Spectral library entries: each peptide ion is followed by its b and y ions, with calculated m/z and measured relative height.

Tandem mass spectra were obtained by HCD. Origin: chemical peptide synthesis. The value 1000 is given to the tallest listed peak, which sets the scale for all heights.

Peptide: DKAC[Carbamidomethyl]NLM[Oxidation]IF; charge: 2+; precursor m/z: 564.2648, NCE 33
962.443;70 <b8>
849.359;300 <b7>
702.324;320 <b6>
589.240;230 <b5>
475.197;50 <b4>
426.206;70 <y3>
425.183;180 <b7²⁺>
351.666;250 <b6²⁺>
315.166;40 <b3>
295.124;60 <b5²⁺>
279.170;580 <y2>
244.129;120 <b2>
166.086;1000 <y1>

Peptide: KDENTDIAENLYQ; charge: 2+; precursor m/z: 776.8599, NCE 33
1406.643;20 <b12>
1243.580;140 <b11>
1130.496;250 <b10>
1016.453;140 <b9>
887.411;160 <b8>
816.373;220 <b7>
703.289;180 <b6>
622.294;100 <b11²⁺>
588.262;30 <b5>
565.752;40 <b10²⁺>
508.730;50 <b9²⁺>
487.215;20 <b4>
444.209;70 <b8²⁺>
423.224;20 <y3>
373.172;20 <b3>
310.140;590 <y2>
244.129;80 <b2>
147.076;1000 <y1>

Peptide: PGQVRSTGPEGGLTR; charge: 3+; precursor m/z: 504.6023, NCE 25
786.410;50 <y8>
783.411;120 <b8>
729.389;60 <y7>
726.389;50 <b7>
707.873;1000 <y14²⁺>
679.363;390 <y13²⁺>
632.336;110 <y6>
618.820;10 <b13²⁺>
615.333;270 <y12²⁺>
565.799;140 <y11²⁺>
562.278;20 <b12²⁺>
533.767;50 <b11²⁺>
503.294;320 <y5>
446.272;70 <y4>
440.735;30 <b9²⁺>
393.709;80 <y8²⁺>
392.209;60 <b8²⁺>
389.251;10 <y3>
382.208;20 <b4>
365.198;260 <y7²⁺>
363.698;60 <b7²⁺>
313.174;10 <b6²⁺>
283.140;100 <b3>
276.167;20 <y2>
269.658;30 <b5²⁺>
175.119;30 <y1>
155.081;130 <b2>

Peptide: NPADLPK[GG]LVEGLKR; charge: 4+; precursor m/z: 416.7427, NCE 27
814.515;40 <y7>
726.930;40 <y12²⁺>
701.430;100 <y6>
691.412;40 <y11²⁺>
681.375;30 <b12²⁺>
633.898;60 <y10²⁺>
602.362;250 <y5>
577.356;380 <y9²⁺>
528.830;140 <y8²⁺>
517.307;170 <y13³⁺>
511.251;40 <b5>
484.956;20 <y12³⁺>
473.319;150 <y4>
461.277;10 <y11³⁺>
422.935;100 <y10³⁺>
407.761;410 <y7²⁺>
398.167;110 <b4>
385.240;1000 <y9³⁺>
352.889;40 <y8³⁺>
351.219;190 <y6²⁺>
303.214;30 <y2>
301.685;50 <y5²⁺>
283.140;20 <b3>
237.163;130 <y4²⁺>
212.103;50 <b2>
175.119;50 <y1>

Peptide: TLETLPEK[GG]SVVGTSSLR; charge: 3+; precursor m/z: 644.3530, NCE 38
1373.738;190 <y12>
1276.686;70 <y11>
1147.643;160 <y10>
905.505;550 <y9>
818.473;220 <y8>
743.915;30 <y13²⁺>
719.405;840 <y7>
687.373;330 <y12²⁺>
620.336;1000 <y6>
574.325;30 <y10²⁺>
563.315;120 <y5>
558.313;30 <b5>
462.267;120 <y4>
445.229;110 <b4>
375.235;60 <y3>
344.182;130 <b3>
288.203;30 <y2>
215.139;500 <b2>
175.119;210 <y1>

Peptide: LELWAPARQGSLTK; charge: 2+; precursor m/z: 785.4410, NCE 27
1322.722;91 <b12>
1214.664;182 <y11>
1028.585;455 <y10>
957.548;1000 <y9>
728.899;91 <y13²⁺>
664.378;636 <y12²⁺>
613.334;182 <b5>
607.836;273 <y11²⁺>
542.297;91 <b4>
514.796;91 <y10²⁺>
356.218;273 <b3>
248.160;182 <y2>
243.134;455 <b2>
147.113;91 <y1>

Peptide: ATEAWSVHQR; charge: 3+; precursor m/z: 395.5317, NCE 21
883.453;40 <y7>
812.416;100 <y6>
626.337;330 <y5>
557.275;420 <y9²⁺>
539.305;90 <y4>
506.752;1000 <y8²⁺>
442.230;580 <y7²⁺>
440.236;210 <y3>
406.712;430 <y6²⁺>
313.672;120 <y5²⁺>
303.178;90 <y2>
302.135;50 <b3>
220.622;20 <y3²⁺>
175.119;40 <y1>
173.092;290 <b2>

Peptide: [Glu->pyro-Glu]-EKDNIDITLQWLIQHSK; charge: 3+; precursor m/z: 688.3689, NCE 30
1152.589;360 <b10>
1039.568;320 <y8>
1024.531;170 <b9>
911.510;1000 <y7>
741.409;390 <y12²⁺>
725.430;780 <y6>
697.315;270 <b6>
683.896;110 <y11²⁺>
669.838;80 <b11²⁺>
627.354;180 <y10²⁺>
612.346;880 <y5>
582.288;240 <b5>
576.830;180 <y9²⁺>
520.288;110 <y8²⁺>
499.262;380 <y4>
469.204;150 <b4>
456.259;230 <y7²⁺>
371.204;390 <y3>
363.219;130 <y6²⁺>
355.161;480 <b3>
306.677;70 <y5²⁺>
240.134;250 <b2>
234.145;290 <y2>
147.113;410 <y1>

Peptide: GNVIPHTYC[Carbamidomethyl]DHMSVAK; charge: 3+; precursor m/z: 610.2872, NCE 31
1211.518;270 <y10>
1110.471;110 <y9>
947.407;90 <y8>
829.395;20 <y14²⁺>
787.377;30 <y7>
779.861;110 <y13²⁺>
723.319;1000 <y12²⁺>
674.792;340 <y11²⁺>
672.350;150 <y6>
606.263;120 <y10²⁺>
535.291;30 <y5>
404.250;90 <y4>
384.224;40 <b4>
317.218;30 <y3>
271.140;990 <b3>
218.150;160 <y2>
172.072;920 <b2>
147.113;180 <y1>
136.074;150 <immonium Y>

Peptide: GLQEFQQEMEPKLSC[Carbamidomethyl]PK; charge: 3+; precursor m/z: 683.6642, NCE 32
1474.703;20 <y12>
1346.644;130 <y11>
1218.586;230 <y10>
1089.543;270 <y9>
958.503;220 <y8>
939.940;190 <y15²⁺>
875.911;690 <y14²⁺>
829.460;1000 <y7>
811.389;830 <y13²⁺>
737.855;290 <y12²⁺>
732.407;70 <y6>
673.826;390 <y11²⁺>
609.797;200 <y10²⁺>
604.312;290 <y5>
575.282;30 <b5>
545.275;140 <y9²⁺>
491.228;170 <y4>
479.755;60 <y8²⁺>
428.214;130 <b4>
415.234;390 <y7²⁺>
404.196;220 <y3>
299.171;300 <b3>
244.166;410 <y2>
171.113;430 <b2>
147.113;70 <y1>

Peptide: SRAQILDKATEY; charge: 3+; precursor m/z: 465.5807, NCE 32
983.563;20 <b9>
912.526;60 <b8>
839.415;120 <y7>
784.431;430 <b7>
726.330;310 <y6>
669.404;250 <b6>
611.304;60 <y5>
607.330;60 <b11²⁺>
556.320;760 <b5>
542.809;80 <b10²⁺>
492.285;80 <b9²⁺>
483.209;20 <y4>
443.236;1000 <b4>
412.171;20 <y3>
311.124;20 <y2>
278.664;10 <b5²⁺>
222.122;60 <b4²⁺>
182.081;650 <y1>

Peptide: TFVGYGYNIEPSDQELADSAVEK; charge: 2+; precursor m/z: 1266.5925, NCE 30
1964.908;20 <y18>
1744.824;60 <y16>
1630.781;60 <y15>
1517.697;270 <y14>
1388.654;1000 <y13>
1291.601;60 <y12>
1204.569;60 <y11>
1144.531;60 <b10>
1089.542;110 <y10>
1015.488;120 <b9>
961.484;80 <y9>
902.404;60 <b8>
832.441;170 <y8>
788.361;70 <b7>
719.357;260 <y7>
694.831;40 <y13²⁺>
648.320;220 <y6>
625.298;60 <b6>
568.277;80 <b5>
533.293;310 <y5>
446.261;80 <y4>
405.213;120 <b4>
375.224;110 <y3>
348.192;60 <b3>
276.155;110 <y2>
249.123;300 <b2>
147.113;40 <y1>